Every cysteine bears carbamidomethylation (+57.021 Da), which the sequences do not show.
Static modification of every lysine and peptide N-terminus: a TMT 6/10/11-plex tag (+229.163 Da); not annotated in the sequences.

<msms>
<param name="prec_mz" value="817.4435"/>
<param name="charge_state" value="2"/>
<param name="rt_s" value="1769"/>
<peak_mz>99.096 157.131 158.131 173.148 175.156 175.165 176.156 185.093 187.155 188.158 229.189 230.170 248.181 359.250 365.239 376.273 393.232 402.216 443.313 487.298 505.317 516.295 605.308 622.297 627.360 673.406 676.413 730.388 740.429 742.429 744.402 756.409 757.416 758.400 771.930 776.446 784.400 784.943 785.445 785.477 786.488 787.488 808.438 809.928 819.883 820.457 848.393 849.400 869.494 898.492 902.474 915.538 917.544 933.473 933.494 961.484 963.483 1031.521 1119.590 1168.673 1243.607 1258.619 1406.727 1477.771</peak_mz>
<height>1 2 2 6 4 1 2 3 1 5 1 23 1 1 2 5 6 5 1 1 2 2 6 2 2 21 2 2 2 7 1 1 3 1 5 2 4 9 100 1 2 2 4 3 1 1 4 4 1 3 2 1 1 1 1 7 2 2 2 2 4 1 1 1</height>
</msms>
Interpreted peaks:
376.27 → y1 +K
505.32 → y2 +E
673.41 → y4 +PA
786.49 → y5 +I
915.54 → y6 +E
1119.59 → y8 +GM(ox)
402.22 → b2 +GD
848.39 → b6
961.48 → b7 +I
1258.62 → b10 +PAE
359.25 → y1-17
898.49 → y6-17
1168.67 → y9-64
784.40 → b6-64
933.49 → a7
785.45 → prec-64^2
808.44 → prec-18^2
230.17 → whole tag
Peptide call: GDLGM(ox)EIPAEK
P(correct): 0.99
Next best: none in contention
Mods: oxidation on M5 | Chemical formula: C65[13C]8H122N14[15N]2O23S | Calculated monoisotopic mass: 1632.8799 Da | Intensity explained: 62% | Neutral mass: 1632.872 Da | Residues whose order the peaks leave open: G1-D2, G4-M5, P8-A9

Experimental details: EVs isolated from culture medium; proteins extracted with an exosome protein kit, reduced with DTT, alkylated with iodoacetamide, trypsin digested, C18 desalted, TMT labelled, HPLC fractionated, LC-MS/MS, MaxQuant. For digestion, trypsin was used.